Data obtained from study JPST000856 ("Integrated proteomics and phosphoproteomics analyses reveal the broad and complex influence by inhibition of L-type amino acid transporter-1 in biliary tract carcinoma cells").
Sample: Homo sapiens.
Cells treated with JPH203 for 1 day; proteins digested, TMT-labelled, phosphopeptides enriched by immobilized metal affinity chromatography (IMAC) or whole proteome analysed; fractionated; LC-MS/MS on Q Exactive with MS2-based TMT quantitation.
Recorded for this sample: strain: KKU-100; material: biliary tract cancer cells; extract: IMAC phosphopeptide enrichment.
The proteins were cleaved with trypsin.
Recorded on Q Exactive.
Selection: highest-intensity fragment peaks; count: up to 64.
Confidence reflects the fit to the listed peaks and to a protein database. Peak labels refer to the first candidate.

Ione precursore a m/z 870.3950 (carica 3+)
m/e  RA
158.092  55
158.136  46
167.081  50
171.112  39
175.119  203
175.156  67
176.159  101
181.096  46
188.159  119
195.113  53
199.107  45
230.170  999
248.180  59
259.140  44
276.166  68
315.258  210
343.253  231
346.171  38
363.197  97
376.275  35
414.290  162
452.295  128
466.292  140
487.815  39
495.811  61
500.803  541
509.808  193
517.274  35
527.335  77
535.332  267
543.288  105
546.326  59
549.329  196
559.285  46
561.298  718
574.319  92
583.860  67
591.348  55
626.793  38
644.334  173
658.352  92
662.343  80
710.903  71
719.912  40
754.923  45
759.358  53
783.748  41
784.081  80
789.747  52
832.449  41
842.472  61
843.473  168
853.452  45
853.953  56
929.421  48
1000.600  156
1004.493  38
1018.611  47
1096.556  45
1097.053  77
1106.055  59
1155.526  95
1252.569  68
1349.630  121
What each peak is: [(175.119, "y1 +R"), (276.166, "y2 +T"), (363.197, "y3 +S"), (561.298, "y5 +PT"), (343.253, "b1 +(+229.16)-I"), (414.290, "b2 +A"), (574.319, "b3 +C(+57.02)"), (466.292, "b4(2+) +K(+229.16)"), (158.092, "y1-NH3"), (259.140, "y2-NH3"), (346.171, "y3-NH3"), (543.288, "y5-H2O"), (644.334, "y6-H3PO4"), (759.358, "y7-H3PO4"), (1000.600, "b5-H3PO4"), (500.803, "b5-H3PO4(2+)"), (549.329, "b6-H3PO4(2+)"), (710.903, "b9-H3PO4(2+)"), (315.258, "a1"), (546.326, "a3"), (171.112, "internal PT-CO"), (181.096, "internal PT-H2O"), (195.113, "internal PP"), (199.107, "internal PT"), (230.170, "cleaved tag")]
Leading candidate: (+229.16)-IAC(+57.02)K(+229.16)S(+79.97)PPPESM(+15.99)DT(+79.97)PTSTR
Estimated probability: 0.85
Competing matches: (+229.16)-IAC(+57.02)K(+229.16)S(+79.97)PPPES(+79.97)M(+15.99)DTPTSTR, 0.05
The site of the modification is ambiguous.
Chemical formula: C97[13C]8H177N25[15N]2O41P2S2
Calculated mass: 2608.1721 Da
Explained intensity: 61%
Backbone bonds with an ion: 8 of 17
Species: Homo sapiens
Observed mass: 2608.163 Da
Residues whose order the peaks leave open: S5-T13, P14-T15